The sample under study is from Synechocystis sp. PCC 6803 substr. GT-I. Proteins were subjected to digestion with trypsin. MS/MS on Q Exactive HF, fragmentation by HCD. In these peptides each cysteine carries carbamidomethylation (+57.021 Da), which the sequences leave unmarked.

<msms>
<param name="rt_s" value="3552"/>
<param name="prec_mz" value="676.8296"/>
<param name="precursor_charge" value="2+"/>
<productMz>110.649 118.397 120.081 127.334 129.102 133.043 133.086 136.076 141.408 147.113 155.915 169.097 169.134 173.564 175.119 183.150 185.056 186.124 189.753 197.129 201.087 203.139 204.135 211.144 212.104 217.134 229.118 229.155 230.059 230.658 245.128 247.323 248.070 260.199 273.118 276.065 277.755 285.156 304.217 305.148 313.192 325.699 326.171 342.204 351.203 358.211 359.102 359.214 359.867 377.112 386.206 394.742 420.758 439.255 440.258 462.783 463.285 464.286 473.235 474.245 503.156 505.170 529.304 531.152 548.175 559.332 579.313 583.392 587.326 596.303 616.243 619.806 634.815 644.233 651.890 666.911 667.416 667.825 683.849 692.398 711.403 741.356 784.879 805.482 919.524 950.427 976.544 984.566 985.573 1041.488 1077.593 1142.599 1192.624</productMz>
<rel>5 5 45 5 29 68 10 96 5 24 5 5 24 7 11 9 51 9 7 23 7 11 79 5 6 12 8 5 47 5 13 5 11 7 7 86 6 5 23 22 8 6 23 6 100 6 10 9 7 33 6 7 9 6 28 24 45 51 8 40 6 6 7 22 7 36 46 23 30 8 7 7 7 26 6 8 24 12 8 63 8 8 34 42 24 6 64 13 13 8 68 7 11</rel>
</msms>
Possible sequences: {"CDTGNILDIFGK": "99%"}
Error: +0.3 ppm
Explained intensity: 50%
Protein: LL-diaminopimelate aminotransferase (dapL, Q55828)
Location: 110-121
Organism: Synechocystis sp.
Residues the ladder does not order: none
Fragment assignments: 351.203 (y3+) | 276.065 (b2+) | 204.135 (y2+) | 133.043 (a1+) | 1077.593 (y10+) | 976.544 (y9+) | 692.398 (y6+) | 464.286 (y4+) | 579.313 (y5+) | 120.081 (immonium F) | 805.482 (y7+) | 377.112 (b3+) | 129.102 (y1-H2O+) | 644.233 (b6-NH3+) | 919.524 (y8+) | 147.113 (y1+) | 531.152 (b5-NH3+) | 667.825 (prec-H2O++) | 248.070 (a2+) | 1192.624 (y11+) | 359.102 (b3-H2O+) | 186.124 (y2-H2O+) | 229.118 (internal LD) | 273.118 (internal TGN) | 548.175 (b5+) | 386.206 (internal TGNI) | 342.204 (internal ILD) | 285.156 (internal GNI)